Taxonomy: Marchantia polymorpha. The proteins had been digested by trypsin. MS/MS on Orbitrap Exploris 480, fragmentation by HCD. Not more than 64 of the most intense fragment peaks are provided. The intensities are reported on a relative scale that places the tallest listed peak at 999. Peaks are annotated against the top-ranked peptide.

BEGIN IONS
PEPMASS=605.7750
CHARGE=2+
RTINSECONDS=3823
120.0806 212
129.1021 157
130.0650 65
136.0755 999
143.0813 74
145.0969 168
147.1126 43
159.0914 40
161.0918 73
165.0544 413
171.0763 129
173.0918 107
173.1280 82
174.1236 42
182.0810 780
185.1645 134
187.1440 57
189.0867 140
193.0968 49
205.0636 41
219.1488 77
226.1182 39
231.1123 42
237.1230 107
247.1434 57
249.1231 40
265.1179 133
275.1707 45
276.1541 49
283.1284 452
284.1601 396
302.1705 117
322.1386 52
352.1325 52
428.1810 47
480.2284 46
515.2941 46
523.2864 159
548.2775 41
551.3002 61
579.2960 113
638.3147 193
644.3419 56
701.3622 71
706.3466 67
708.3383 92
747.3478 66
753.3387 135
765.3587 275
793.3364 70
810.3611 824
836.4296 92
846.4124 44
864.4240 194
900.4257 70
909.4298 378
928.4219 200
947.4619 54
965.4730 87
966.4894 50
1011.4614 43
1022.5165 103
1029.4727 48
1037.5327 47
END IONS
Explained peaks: y1 +Y 182.08 | y2 +T 283.13 | b4 480.23 | b5 +V 579.30 | b6 +E 708.34 | b7 +G 765.36 | b8 +Y 928.42 | b9 +T 1029.47 | y2-H2O 265.12 | y3-H2O 428.18 | b5-CH4SO 515.29 | b6-CH4SO 644.34 | b7-CH4SO 701.36 | b7-H2O 747.35 | b8-CH4SO 864.42 | b9-CH4SO 965.47 | b9-H2O 1011.46 | a5 551.30 | a8 900.43 | int(GYT) 322.14 | int(GM[Oxidation]F) 352.13 | imm(F) 120.08 | imm(Y) 136.08
Sequence: KGM[Oxidation]FVEGYTY (99%)
Formula: C56H79N11O17S | Calculated monoisotopic mass: 1209.5376 Da | Source protein: Fructose-bisphosphate aldolase (AXG93_4542s1060, A0A176W271) | Protein's organism: Marchantia polymorpha | Residues whose order the peaks leave open: K1-F4